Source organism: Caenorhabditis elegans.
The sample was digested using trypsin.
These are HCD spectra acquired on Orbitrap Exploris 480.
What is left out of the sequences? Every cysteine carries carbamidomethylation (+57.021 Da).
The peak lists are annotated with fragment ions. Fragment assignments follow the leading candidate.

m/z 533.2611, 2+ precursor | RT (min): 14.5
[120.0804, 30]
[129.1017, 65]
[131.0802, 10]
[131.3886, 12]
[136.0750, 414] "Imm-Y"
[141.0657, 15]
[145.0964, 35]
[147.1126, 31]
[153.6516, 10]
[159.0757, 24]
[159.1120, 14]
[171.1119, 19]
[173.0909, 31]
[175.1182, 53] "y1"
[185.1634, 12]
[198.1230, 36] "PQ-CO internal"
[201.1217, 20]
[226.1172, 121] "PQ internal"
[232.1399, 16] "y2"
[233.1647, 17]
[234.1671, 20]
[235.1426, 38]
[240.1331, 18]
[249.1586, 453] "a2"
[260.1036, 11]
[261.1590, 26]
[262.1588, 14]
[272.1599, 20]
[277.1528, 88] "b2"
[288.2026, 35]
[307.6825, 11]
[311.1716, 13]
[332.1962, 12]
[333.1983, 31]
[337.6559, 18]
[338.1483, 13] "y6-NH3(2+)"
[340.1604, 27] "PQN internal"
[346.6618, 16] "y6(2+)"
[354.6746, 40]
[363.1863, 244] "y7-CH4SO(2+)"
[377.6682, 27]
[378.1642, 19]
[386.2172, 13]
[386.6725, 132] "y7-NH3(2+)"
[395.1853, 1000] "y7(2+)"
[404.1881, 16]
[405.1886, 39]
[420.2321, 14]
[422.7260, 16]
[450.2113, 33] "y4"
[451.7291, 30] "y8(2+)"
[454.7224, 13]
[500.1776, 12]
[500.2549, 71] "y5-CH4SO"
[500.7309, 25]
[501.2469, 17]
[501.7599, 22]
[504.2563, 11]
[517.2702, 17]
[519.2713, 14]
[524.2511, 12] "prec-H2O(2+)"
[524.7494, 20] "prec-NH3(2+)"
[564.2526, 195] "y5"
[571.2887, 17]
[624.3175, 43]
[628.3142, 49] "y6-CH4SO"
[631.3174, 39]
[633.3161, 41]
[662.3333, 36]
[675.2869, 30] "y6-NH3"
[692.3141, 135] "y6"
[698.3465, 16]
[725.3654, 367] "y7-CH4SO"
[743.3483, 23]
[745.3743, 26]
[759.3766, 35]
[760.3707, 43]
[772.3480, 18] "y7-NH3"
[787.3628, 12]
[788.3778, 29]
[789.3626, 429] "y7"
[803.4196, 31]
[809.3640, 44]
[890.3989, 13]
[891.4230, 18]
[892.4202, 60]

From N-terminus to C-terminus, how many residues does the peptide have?
Residue count: 9.

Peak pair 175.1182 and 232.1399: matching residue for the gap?
The difference is 57.0217, which corresponds to glycine (G), residue mass 57.0215.

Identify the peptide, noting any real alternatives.
YLPQNAM[Oxidation]GR
Chance of being right: 99%

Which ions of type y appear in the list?
y1, y2, y4, y5, y6, y7 and y8.